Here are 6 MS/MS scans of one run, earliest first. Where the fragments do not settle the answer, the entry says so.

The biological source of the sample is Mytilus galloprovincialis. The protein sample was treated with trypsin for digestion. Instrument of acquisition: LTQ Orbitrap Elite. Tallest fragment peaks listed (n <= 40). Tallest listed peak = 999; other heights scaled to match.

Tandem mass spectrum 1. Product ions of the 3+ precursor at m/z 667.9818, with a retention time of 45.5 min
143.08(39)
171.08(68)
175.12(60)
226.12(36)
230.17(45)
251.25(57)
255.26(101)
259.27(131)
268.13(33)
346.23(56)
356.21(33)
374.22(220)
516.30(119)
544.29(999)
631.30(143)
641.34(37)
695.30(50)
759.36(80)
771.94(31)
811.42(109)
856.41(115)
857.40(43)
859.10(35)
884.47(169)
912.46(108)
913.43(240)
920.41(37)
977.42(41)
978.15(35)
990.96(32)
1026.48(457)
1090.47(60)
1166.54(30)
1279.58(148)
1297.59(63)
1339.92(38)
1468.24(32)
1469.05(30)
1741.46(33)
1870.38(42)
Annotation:
y1 +R 175.12
y6 695.30
y8 +PQ 920.41
y9 +G 977.42
y10 +P[Oxidation] 1090.47
b2 +[TMT6plex]-GS 374.22
b4 +P[Oxidation]G 544.29
b5 +P 641.34
b7 +P[Oxidation]G 811.42
b8 +T 912.46
y6-CH4SO 631.30
y7-CH4SO 759.36
y8-CH4SO 856.41
y9-CH4SO 913.43
y10-CH4SO 1026.48
y13-CH4SO 1297.59
b2-H2O 356.21
a2 346.23
a4 516.30
a8 884.47
internal P[Oxidation]G-CO 143.08
internal P[Oxidation]G 171.08
internal PQ 226.12
internal P[Oxidation]GP 268.13
intact tag 230.17
Best match: [TMT6plex]-GSP[Oxidation]GPP[Oxidation]GTP[Oxidation]GPQGM[Oxidation]QGMR
Est. probability: 40%
Runners-up: [TMT6plex]-GSP[Oxidation]GPP[Oxidation]GTP[Oxidation]GPQGMQGM[Oxidation]R - 35%; anything else - 25%
The peaks do not settle the modification site.
Neutral mass: 2000.924 Da

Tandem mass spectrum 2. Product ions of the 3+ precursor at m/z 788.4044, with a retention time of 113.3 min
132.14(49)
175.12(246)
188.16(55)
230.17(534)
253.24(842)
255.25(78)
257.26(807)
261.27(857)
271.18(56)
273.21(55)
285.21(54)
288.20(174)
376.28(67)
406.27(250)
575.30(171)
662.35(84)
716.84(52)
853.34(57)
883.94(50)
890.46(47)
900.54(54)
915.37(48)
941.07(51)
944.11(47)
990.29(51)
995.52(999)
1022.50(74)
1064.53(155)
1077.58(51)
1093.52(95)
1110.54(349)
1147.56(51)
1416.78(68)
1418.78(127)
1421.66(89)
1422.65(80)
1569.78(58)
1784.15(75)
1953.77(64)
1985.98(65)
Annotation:
y1 +R 175.12
y2 +L 288.20
y6 662.35
y9 +GYI 995.52
y10 +N[Deamidated] 1110.54
y2-NH3 271.18
y10-NH3 1093.52
b3-CH4SO 575.30
intact tag 230.17
Best match: [TMT6plex]-M[Oxidation]FDK[TMT6plex]EQN[Deamidated]GYISSAELR
Est. probability: 80%
Runners-up: anything else - 20%
Neutral mass: 2362.191 Da

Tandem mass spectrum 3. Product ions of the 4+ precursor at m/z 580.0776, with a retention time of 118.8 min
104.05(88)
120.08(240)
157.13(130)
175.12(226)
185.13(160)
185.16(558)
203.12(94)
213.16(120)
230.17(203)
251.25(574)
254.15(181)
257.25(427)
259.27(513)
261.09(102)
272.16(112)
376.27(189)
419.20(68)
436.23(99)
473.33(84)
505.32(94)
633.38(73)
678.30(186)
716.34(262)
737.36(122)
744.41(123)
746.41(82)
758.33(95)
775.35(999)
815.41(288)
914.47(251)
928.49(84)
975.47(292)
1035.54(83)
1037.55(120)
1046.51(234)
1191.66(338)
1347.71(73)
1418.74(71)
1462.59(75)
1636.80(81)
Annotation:
y1 +R 175.12
y3 +NF 436.23
y6 +TAE 737.36
y8 +PK[TMT6plex] 1191.66
b2 +IV 213.16
b8 928.49
y3-NH3 419.20
y11-NH3++ 744.41
a2 185.16
Imm-M 104.05
Imm-F 120.08
intact tag 230.17
Best match: IVMELRADVVPK[TMT6plex]TAENFR
Est. probability: 90%
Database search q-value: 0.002
Protein: Peptidyl-prolyl cis-trans isomerase (MGAL_10B026660, A0A8B6BIH5)
Neutral mass: 2316.281 Da

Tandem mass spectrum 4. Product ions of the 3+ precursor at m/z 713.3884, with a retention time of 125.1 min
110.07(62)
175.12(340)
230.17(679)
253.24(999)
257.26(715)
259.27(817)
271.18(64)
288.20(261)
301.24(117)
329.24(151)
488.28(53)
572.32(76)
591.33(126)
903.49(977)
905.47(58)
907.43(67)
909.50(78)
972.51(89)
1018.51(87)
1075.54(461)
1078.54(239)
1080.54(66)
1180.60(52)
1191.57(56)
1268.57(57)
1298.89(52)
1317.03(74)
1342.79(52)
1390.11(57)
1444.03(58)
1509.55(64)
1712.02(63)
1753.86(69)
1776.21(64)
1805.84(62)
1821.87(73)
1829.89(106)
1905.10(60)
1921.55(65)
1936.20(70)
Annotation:
y1 +R 175.12
y2 +L 288.20
y4 +AE 488.28
y9 903.49
y10 +N[Deamidated] 1018.51
y11 +G 1075.54
b1 +[TMT6plex]-V 329.24
b3 +FD 591.33
y2-NH3 271.18
a1 301.24
intact tag 230.17
Best match: [TMT6plex]-VFDK[TMT6plex]DGN[Deamidated]GSISAAELR
Est. probability: 99%
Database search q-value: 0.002
Neutral mass: 2137.143 Da

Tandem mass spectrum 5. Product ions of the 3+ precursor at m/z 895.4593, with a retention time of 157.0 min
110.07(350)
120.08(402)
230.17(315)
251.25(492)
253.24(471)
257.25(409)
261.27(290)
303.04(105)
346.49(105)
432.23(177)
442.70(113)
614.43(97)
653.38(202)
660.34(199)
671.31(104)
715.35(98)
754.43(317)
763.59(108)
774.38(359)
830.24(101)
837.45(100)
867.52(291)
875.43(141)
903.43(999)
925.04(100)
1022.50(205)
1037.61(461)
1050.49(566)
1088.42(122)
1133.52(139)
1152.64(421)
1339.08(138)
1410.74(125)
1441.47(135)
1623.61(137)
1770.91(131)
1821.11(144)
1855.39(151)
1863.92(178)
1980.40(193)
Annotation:
y3 +NYK[TMT6plex] 653.38
y4 +T 754.43
y5 +I 867.52
y7 +GI 1037.61
y8 +N[Deamidated] 1152.64
b2 +[TMT6plex]-SD 432.23
b4 +LD 660.34
b5 +N 774.38
b6 +E 903.43
b7 +F 1050.49
b8-CH4SO 1133.52
a6 875.43
a7 1022.50
Imm-H 110.07
Imm-F 120.08
intact tag 230.17
Best match: [TMT6plex]-SDLDNEFM[Oxidation]VVHN[Deamidated]GIITNYK[TMT6plex]
Est. probability: 90%
Protein: glutamine--fructose-6-phosphate transaminase (isomerizing) (MGAL_10B057027, A0A8B6ETS8)
Neutral mass: 2683.356 Da

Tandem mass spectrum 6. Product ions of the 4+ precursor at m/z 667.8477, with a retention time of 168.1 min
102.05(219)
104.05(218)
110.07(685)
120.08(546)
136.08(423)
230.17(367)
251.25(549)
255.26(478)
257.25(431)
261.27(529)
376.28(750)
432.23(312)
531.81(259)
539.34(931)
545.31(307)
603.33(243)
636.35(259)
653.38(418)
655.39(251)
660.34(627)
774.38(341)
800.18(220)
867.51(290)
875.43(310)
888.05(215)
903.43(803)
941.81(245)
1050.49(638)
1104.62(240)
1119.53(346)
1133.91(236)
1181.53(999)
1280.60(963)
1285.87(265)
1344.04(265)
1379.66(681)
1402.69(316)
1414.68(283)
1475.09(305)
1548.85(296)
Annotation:
y1 +K[TMT6plex] 376.28
y2 +Y 539.34
y3 +N 653.38
y5 +IT 867.51
b2 +[TMT6plex]-SD 432.23
b3 +L 545.31
b4 +D 660.34
b5 +N 774.38
b6 +E 903.43
b7 +F 1050.49
b8 +M 1181.53
b9 +V 1280.60
b10 +V 1379.66
y3-NH3 636.35
a6 875.43
Imm-E 102.05
Imm-M 104.05
Imm-H 110.07
Imm-F 120.08
Imm-Y 136.08
intact tag 230.17
Best match: [TMT6plex]-SDLDNEFMVVHN[Deamidated]GIITNYK[TMT6plex]
Est. probability: 90%
Protein: glutamine--fructose-6-phosphate transaminase (isomerizing) (MGAL_10B057027, A0A8B6ETS8)
Neutral mass: 2667.362 Da